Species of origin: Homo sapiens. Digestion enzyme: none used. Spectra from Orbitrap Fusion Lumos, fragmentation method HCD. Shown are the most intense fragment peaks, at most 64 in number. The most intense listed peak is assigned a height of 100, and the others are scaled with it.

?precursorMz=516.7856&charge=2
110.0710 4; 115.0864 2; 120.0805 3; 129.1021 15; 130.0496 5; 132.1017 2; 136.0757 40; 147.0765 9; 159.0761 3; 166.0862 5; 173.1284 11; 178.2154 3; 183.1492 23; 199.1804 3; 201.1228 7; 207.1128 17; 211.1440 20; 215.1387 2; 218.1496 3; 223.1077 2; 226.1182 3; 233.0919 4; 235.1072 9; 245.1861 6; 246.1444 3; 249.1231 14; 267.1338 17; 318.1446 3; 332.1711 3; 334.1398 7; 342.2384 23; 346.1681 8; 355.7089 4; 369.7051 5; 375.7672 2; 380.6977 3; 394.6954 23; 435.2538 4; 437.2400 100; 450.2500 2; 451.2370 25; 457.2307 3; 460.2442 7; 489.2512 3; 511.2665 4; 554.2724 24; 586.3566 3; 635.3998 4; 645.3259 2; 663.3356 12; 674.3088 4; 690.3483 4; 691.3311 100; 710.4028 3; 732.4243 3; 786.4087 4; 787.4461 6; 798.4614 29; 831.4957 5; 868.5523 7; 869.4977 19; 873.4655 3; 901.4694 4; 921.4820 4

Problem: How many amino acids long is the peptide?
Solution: 8 residues in total.

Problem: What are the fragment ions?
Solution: 132.1017 = y1+, 245.1861 = y2+, 342.2384 = y3+, 635.3998 = y5+, 798.4614 = y6+, 869.4977 = y7+, 435.2538 = y7++, 235.1072 = b2+, 554.2724 = b4+, 691.3311 = b5+, 346.1681 = b5++, 394.6954 = b6++, 901.4694 = b7+, 451.2370 = b7++, 674.3088 = b5-NH3+, 207.1128 = a2+, 663.3356 = a5+, 183.1492 = int(PL-CO), 211.1440 = int(PL), 457.2307 = int(YRH), 110.0710 = imm. H, 136.0757 = imm. Y

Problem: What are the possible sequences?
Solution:
* YAYRHPLI (confidence 0.99)

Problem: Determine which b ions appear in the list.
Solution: b2, b4, b5, b6 and b7.

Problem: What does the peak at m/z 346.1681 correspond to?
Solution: Identity of m/z 346.1681: b5++ - the first 5 residues (YAYRH), charge 2+.

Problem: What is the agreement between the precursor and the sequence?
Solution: Computed m/z 516.7849, giving +1.4 ppm error.